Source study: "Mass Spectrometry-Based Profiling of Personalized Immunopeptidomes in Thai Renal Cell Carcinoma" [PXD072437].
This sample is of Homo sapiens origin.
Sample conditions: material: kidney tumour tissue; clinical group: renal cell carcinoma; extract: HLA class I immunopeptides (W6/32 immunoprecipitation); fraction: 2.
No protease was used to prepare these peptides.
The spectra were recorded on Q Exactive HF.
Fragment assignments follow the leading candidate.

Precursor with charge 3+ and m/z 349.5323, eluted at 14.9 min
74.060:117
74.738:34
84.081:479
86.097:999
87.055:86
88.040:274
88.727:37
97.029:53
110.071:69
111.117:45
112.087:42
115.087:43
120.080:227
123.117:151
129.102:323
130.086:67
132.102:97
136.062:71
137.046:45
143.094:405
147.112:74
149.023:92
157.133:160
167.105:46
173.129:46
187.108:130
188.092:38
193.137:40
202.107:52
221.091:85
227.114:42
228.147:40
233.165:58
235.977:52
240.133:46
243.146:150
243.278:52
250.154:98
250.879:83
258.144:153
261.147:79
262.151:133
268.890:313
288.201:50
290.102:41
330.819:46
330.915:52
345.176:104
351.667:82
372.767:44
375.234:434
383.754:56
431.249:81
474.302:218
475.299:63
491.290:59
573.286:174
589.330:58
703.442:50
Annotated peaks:
imm(K-NH3): 84.081
imm(L/I): 86.097
imm(D): 88.040
imm(R-NH3): 112.087
y1: 132.102
b2-H2O: 240.133
b2: 258.144
y2: 288.201
b3: 345.176
y3: 375.234
y4: 474.302
b5: 573.286
y5: 589.330
ID: KESLDVSRL
Probability: 0.99
Runners-up: nothing close
Modifications: none; Formula: C44H79N13O16; Precursor mass error: -1.6 ppm; Intensity explained: 43%; Cleavages seen: 7 of 8; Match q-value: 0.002; Observed mass: 1045.575 Da; Order not fixed by the main ion series: K1-E2